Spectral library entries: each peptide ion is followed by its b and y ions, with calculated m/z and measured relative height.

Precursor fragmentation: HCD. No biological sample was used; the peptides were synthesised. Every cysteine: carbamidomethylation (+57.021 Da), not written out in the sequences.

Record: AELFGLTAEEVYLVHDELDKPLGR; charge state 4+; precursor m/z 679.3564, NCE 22
201.087	61	b2
221.642	1	y4^2+
285.690	2	y5^2+
314.171	40	b3
343.203	1	y6^2+
442.277	2	y4
461.239	10	b4
464.267	1	y8^2+
464.593	1	y12^3+
518.261	3	b5
518.947	1	y13^3+
521.780	1	y9^2+
551.970	1	y14^3+
570.372	1	y5
590.309	3	y10^2+
631.345	5	b6
637.999	3	y16^3+
639.844	3	y11^2+
661.678	10	y17^3+
695.360	35	y18^3+
732.393	2	b7
733.055	15	y19^3+
752.062	94	y20^3+
777.917	8	y13^2+
801.085	100	y21^3+
803.430	1	b8
827.452	3	y14^2+
838.779	71	y22^3+
881.794	1	y23^3+
891.973	6	y15^2+
956.494	7	y16^2+
992.013	8	y17^2+
1042.537	11	y18^2+
1042.553	11	y9
1061.515	1	b10
1099.079	1	y19^2+
1127.589	5	y20^2+
1201.124	1	y21^2+

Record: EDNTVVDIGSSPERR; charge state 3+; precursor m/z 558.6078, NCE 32
166.114	2	y2^2+
175.119	5	y1
245.077	4	b2
279.161	1	y4^2+
331.220	3	y2
359.120	1	b3
366.193	1	y6^2+
394.704	9	y7^2+
451.246	47	y8^2+
460.167	2	b4
508.760	30	y9^2+
557.315	1	y4
558.294	100	y10^2+
607.828	46	y11^2+
658.352	20	y12^2+
715.373	18	y13^2+
731.379	1	y6
772.887	6	y14^2+
788.401	2	y7
1016.512	1	y9

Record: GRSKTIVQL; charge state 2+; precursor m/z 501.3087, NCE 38
132.102	36	y1
214.130	12	b2
260.160	23	y2
265.656	12	b5^2+
301.162	5	b3
322.198	19	b6^2+
359.229	2	y3
371.732	9	b7^2+
429.257	33	b4
435.761	5	b8^2+
530.305	49	b5
643.389	100	b6
742.457	77	b7
870.516	11	b8

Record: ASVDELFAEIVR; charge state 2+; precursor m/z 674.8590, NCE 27
159.076	12	b2
175.119	9	y1
258.145	3	b3
274.187	9	y2
367.713	1	y6^2+
373.172	12	b4
387.271	11	y3
424.255	1	y7^2+
488.777	1	y8^2+
502.214	11	b5
516.314	18	y4
546.290	1	y9^2+
587.351	50	y5
595.824	3	y10^2+
615.298	7	b6
639.340	1	y11^2+
734.420	100	y6
762.367	3	b7
833.404	1	b8
847.504	45	y7
962.447	2	b9
976.546	23	y8
1075.531	1	b10
1091.573	55	y9
1174.599	1	b11
1190.642	8	y10
1277.674	1	y11

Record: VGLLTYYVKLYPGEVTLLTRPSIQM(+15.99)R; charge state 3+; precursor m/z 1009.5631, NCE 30
175.119	19	y1
270.181	38	b3
647.376	11	b6
810.440	11	b7
848.471	16	b15^2+
857.469	52	y15^2+
909.508	9	b8
939.001	68	y16^2+
995.543	100	y17^2+
1059.591	75	y18^2+
1109.125	44	y19^2+
1150.687	22	b10
1190.656	59	y20^2+
1272.188	33	y21^2+
1313.750	19	b11
1322.712	24	y22^2+

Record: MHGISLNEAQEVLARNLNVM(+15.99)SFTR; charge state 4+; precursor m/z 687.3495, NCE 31
175.119	12	y1
269.107	35	b2
276.167	4	y2
320.168	2	b6^2+
326.128	20	b3
377.189	9	b7^2+
378.689	6	y6^2+
423.235	7	y3
439.212	25	b4
441.711	38	b8^2+
477.229	13	b9^2+
492.253	2	y8^2+
510.267	30	y4
526.244	21	b5
541.258	7	b10^2+
605.780	16	b11^2+
622.328	9	y16^3+
627.325	17	y10^2+
639.328	36	b6
655.314	4	b12^2+
657.302	24	y5
662.843	50	y11^2+
664.342	5	b18^3+
719.385	100	y12^2+
753.371	46	b7
756.371	14	y6
768.919	83	y13^2+
825.425	9	b15^2+
833.441	93	y14^2+
870.414	13	y7
882.414	59	b8
897.470	73	y15^2+
932.989	16	y16^2+
938.989	2	b17^2+
953.451	31	b9
996.010	5	b18^2+
997.510	7	y17^2+
1045.544	2	b19^2+
1054.531	2	y18^2+
1081.510	9	b10
1097.541	2	y9
1154.589	3	y20^2+
1210.552	7	b11
1309.620	1	b12

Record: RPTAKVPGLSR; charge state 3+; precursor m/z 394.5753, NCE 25
175.119	2	y1
254.161	1	b2
262.151	1	y2
265.158	100	y5^2+
277.674	3	b5^2+
314.692	5	y6^2+
327.208	42	b6^2+
355.209	1	b3
375.235	3	y3
375.735	3	b7^2+
378.740	1	y7^2+
404.245	1	b8^2+
426.246	10	b4
432.257	19	y4
460.787	1	b9^2+
464.782	1	y9^2+
513.309	1	y10^2+
529.309	90	y5
554.341	34	b5
628.378	3	y6
653.409	29	b6
756.473	1	y7
827.510	1	y8